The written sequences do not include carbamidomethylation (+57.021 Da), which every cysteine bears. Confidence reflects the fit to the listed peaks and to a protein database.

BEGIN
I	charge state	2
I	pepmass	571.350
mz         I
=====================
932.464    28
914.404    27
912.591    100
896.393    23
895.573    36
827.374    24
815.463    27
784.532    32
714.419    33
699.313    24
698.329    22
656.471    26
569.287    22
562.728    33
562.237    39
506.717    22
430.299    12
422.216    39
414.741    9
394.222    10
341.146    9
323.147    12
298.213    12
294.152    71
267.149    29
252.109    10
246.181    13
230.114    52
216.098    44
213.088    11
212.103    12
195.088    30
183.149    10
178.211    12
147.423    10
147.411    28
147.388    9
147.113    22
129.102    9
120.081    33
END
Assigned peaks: 147.113: y1; 246.181: y2; 430.299: y4; 656.471: y6; 784.532: y7; 912.591: y8; 230.114: b2; 129.102: y1-18; 895.573: y8-17; 212.103: b2-18; 213.088: b2-17; 341.146: b3-17; 298.213: int LLA
Top candidate: TQQQLLAIVK [firm, 99%]
Modified residues: none | Molecular formula: C51H92N14O15 | Calculated mass: 1140.6867 Da | Explained intensity: 34% | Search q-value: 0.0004 | Protein: S-adenosylmethionine synthase (LOC113500928, A0A7E5WAK9) | Location: 349-358 | Protein's organism: Trichoplusia ni | Precursor neutral mass: 1140.685 Da | Order not shown by the fragments: T1-Q2, A7-I8

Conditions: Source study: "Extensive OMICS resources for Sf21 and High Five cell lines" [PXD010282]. Species in the dataset: Spodoptera frugiperda and Trichoplusia ni. The sample: strain: High Five; material: cells; extract: tryptic peptides, high pH reversed-phase prefractionated; method: MaxQuant Andromeda peak list, HCD FTMS. Enzyme: trypsin. Note that fragments of known charge are reported as if singly charged.